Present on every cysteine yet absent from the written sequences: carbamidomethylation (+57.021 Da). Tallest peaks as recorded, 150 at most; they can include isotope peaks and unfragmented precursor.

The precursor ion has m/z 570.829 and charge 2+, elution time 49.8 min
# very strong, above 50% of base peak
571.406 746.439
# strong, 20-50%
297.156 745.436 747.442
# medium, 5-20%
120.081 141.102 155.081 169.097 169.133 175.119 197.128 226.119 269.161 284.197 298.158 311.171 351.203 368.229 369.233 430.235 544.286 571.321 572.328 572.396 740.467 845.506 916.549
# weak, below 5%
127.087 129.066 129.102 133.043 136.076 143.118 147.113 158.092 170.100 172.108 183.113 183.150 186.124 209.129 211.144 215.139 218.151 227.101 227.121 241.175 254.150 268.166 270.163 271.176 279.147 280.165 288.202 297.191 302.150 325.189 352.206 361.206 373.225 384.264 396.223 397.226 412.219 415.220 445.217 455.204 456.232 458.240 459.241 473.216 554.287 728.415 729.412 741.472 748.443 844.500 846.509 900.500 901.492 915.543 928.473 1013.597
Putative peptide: GAPAVPVNFLR (0.70)
Measured neutral mass: 1139.643 Da
Ions assigned:
m/z 745.436: y6
m/z 297.156: b4
m/z 175.119: y1
m/z 226.119: b3
m/z 571.321: internal PVNFL
m/z 269.161: a4
m/z 368.229: a5
m/z 572.328: internal PVNFL+i
m/z 120.081: Imm-F
m/z 298.158: b4+i
m/z 311.171: internal PVN
m/z 268.166: internal PAV
m/z 844.500: y7
m/z 227.121: b3+i
m/z 396.223: b5
m/z 458.240: internal PVNF
m/z 270.163: a4+i
m/z 459.241: internal PVNF+i
m/z 915.543: y8
m/z 158.092: y1-NH3
m/z 271.176: y2-NH3
m/z 728.415: y6-NH3
m/z 288.202: y2
m/z 373.225: y6(2+)
m/z 129.066: b2
m/z 279.147: b4-H2O

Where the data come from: The proteins underwent trypsin digestion. Instrument used: Q Exactive Plus. Fragmentation used: HCD.